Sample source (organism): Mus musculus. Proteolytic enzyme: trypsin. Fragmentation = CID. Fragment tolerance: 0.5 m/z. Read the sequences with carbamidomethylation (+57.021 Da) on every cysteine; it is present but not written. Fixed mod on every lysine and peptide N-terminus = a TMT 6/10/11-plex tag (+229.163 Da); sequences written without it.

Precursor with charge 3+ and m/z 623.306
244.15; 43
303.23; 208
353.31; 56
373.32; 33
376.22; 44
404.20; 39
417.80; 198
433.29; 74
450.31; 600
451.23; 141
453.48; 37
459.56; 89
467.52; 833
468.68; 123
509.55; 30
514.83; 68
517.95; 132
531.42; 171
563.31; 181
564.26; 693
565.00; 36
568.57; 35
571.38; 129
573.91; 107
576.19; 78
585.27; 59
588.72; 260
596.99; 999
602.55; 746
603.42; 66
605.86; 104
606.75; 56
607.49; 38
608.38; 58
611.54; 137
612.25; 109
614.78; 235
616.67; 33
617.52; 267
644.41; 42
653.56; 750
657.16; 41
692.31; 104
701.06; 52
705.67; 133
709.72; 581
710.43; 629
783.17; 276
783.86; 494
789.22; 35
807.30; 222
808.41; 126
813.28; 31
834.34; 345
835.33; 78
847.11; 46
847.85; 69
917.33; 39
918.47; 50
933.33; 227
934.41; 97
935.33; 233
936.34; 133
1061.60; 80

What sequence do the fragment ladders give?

The neutral mass calculated from the precursor m/z 623.306 and charge 3+ is 1866.896 Da.

y ladder, read from the C-terminal end, beginning with water plus a proton (19.018):
y2 303.23: +284.21 = a mass that would fit F + H, or H + M(+15.99), or Q + R
y3 450.31: +147.08 = F
y4 563.31: +113.00 = L/I
y5 692.31: +129.00 = E
y6 807.30: +114.99 = D
y7 935.33: +128.03 = Q
Remaining mass between the last y ion and MH+: 932.57 = a stretch of undetermined residues

The b ladder begins at 1.007 (a proton) and is read from the N-terminus:
b ion 576.19: +575.18 = a mass that would fit C(+57.02) + W, after taking off the terminal +229.16
b ion 834.34: +258.15 = possibly E + E
b ion 933.33: +98.99 = V
b ion 1061.60: +128.27 = Q

These steps get as far as [575.18][258.15]VQDELF[284.21], leaving the gaps open. Any L could be I.

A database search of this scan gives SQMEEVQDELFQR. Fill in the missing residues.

Gap 575.18 -> (+229.16)-SQM (575.294)
Gap 258.15 -> EE (258.085)
Gap 284.21 -> QR (284.160)
Total: 1866.898 Da calculated, 1866.896 Da from the precursor.

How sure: 0.99
Labelled peaks:
303.23 y2
404.20 y6++
417.80 b5++
450.31 y3
451.23 y3 isotope
467.52 b6++
517.95 y8++
531.42 b7++
563.31 y4
576.19 b3
588.72 b8++
617.52 precursor-H2O+++
644.41 b9-H2O++
653.56 b9++
692.31 y5
709.72 b10++
783.86 b11++
807.30 y6
808.41 y6 isotope
834.34 b5
835.33 b5 isotope
933.33 b6
934.41 b6 isotope
935.33 y7
936.34 y7 isotope
1061.60 b7